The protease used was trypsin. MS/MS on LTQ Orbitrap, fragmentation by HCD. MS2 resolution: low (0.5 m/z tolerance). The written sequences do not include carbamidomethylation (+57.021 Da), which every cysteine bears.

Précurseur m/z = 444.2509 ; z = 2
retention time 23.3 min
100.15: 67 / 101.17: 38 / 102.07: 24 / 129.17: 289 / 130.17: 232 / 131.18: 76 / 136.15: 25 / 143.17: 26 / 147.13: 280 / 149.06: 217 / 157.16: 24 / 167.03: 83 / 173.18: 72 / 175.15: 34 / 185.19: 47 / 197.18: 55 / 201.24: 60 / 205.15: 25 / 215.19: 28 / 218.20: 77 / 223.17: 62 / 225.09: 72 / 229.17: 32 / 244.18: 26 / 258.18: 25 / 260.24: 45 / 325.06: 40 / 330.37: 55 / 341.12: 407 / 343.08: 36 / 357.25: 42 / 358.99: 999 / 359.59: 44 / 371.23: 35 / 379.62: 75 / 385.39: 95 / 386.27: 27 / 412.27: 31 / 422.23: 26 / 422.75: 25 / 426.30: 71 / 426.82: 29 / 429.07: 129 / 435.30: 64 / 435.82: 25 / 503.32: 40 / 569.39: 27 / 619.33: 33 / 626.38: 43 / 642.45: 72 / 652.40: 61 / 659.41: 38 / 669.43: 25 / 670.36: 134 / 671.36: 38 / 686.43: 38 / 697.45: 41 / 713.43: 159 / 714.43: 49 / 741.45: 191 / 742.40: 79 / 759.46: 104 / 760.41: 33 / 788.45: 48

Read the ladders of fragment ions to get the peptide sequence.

Taking the precursor at m/z 444.2509 with its charge of 2+, we get a neutral mass of 886.487 Da.

Reading the y ions from the C-terminus, with water plus a proton (19.018) as the start:
y1 147.13: +128.11 = K/Q
y2 218.20: +71.07 = A
y(n) 503.32: +285.12 = maybe E + R, or V + W; order not shown
y(n) 659.41: +156.09 = R
y(n) 788.45: +129.04 = E
Mass difference, last y ion to MH+: 99.04 = V

The b-ion series, read from the N-terminus, with a start of 1.007 (one proton):
b2 229.17: +228.16 = maybe D + L/I, or E + V, or M + P, or N + N; order not shown
b3 385.39: +156.22 = R
b5 569.39: +184.00 = maybe A + L/I, or P + S; order not shown
b6 670.36: +100.97 = T
b7 741.45: +71.09 = A
Remainder from the last b ion to MH+ minus water: 128.03 = K/Q

Result: VER<184.00>TA(K/Q), incomplete where a mass is shown.

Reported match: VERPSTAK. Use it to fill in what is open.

184.00 Da is PS, whose residues add up to 184.085.
Whole peptide: calculated 886.487 Da, measured 886.487.

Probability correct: 99%
Fragment ions: [(147.13, "y(1) +K"), (218.20, "y(2) +A"), (503.32, "y(5) +PST"), (659.41, "y(6) +R"), (788.45, "y(7) +E"), (229.17, "b(2) +VE"), (385.39, "b(3) +R"), (569.39, "b(5) +PS"), (670.36, "b(6) +T"), (741.45, "b(7) +A"), (129.17, "y(1)-H2O"), (652.40, "b(6)-H2O"), (357.25, "a(3)"), (713.43, "a(7)"), (386.27, "b(3) iso1"), (671.36, "b(6) iso1"), (742.40, "b(7) iso1")]